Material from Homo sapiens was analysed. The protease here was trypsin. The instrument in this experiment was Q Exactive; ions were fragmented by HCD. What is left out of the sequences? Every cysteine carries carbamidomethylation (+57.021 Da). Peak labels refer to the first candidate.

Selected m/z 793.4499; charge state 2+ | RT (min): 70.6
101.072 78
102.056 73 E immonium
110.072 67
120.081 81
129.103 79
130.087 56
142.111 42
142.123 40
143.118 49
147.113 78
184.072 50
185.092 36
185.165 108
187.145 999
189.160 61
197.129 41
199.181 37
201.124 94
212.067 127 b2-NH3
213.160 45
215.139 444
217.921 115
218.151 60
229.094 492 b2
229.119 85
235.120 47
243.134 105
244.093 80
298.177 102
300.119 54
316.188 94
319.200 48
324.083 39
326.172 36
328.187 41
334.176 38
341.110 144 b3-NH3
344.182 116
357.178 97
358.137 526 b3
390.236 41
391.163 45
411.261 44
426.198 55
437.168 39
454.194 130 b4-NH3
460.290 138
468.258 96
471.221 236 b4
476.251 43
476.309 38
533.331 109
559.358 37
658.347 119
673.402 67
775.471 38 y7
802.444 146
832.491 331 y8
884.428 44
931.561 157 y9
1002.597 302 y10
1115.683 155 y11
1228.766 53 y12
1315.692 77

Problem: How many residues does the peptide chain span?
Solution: Residue count: 15.

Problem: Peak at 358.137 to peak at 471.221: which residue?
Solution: The observed gap, 113.084, agrees with the residue mass of leucine or isoleucine (L/I), 113.084.

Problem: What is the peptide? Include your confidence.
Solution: NNELIAVGKGSSLKR
Reliability: fairly high
Other candidates: -

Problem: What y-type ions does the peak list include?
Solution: y7, y8, y9, y10, y11 and y12.

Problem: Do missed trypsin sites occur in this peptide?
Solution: Total missed: 2 (after K9 and K14).

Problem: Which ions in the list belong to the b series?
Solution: b2, b3 and b4.